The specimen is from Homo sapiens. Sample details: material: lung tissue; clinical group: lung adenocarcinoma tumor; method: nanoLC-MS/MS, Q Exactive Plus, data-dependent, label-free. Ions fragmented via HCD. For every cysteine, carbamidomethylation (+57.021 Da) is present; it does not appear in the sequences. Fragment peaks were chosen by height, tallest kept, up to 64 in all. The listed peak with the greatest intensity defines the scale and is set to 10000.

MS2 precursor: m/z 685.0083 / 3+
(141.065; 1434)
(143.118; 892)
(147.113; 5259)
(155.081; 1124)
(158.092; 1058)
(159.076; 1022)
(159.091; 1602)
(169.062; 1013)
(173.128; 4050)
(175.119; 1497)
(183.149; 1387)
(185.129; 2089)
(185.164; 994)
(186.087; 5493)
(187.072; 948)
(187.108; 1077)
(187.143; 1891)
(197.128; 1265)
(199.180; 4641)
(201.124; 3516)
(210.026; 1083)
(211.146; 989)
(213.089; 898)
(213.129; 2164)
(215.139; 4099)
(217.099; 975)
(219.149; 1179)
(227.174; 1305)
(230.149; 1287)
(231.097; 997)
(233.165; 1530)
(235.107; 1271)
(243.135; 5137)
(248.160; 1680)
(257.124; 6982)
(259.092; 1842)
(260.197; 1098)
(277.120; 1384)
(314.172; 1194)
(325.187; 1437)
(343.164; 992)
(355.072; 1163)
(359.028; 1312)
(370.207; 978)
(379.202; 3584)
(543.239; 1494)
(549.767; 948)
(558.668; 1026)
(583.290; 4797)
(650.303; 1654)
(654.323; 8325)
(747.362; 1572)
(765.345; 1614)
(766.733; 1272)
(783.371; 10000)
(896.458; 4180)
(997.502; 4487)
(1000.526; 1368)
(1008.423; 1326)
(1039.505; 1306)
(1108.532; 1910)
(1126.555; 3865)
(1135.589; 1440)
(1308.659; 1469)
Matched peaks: y1 (147.113) | a2 (158.092) | b2-NH3 (169.062) | internal-SI-CO (173.128) | internal-AL (185.129) | b2 (186.087) | internal-VS (187.108) | internal-TI-CO (187.143) | internal-TI-H2O (197.128) | internal-SI (201.124) | internal-ET-H2O (213.089) | internal-TI (215.139) | y2-H2O (230.149) | internal-ET (231.097) | internal-LE (243.135) | y2 (248.160) | b3 (257.124) | internal-EE (259.092) | internal-ALE (314.172) | b4 (370.207) | y3 (379.202) | y5 (583.290) | y6 (654.323) | y7 (783.371) | y8 (896.458) | y9 (997.502) | b10-NH3 (1039.505) | y10-H2O (1108.532) | y10 (1126.555) | y12-H2O (1308.659)
Interpretation: ANALEEVSIETIEAGFMTK (confidence 0.99)
Mods: none
Monoisotopic mass: 2052.0085 Da
Bonds covered: 12 of 18
Protein: Isocitrate dehydrogenase [NADP] cytoplasmic (IDH1, O75874)
Location: 356-374
Neutral mass: 2052.003 Da
Order not fixed by the main ion series: A1-N2, E5-I9, G15-F16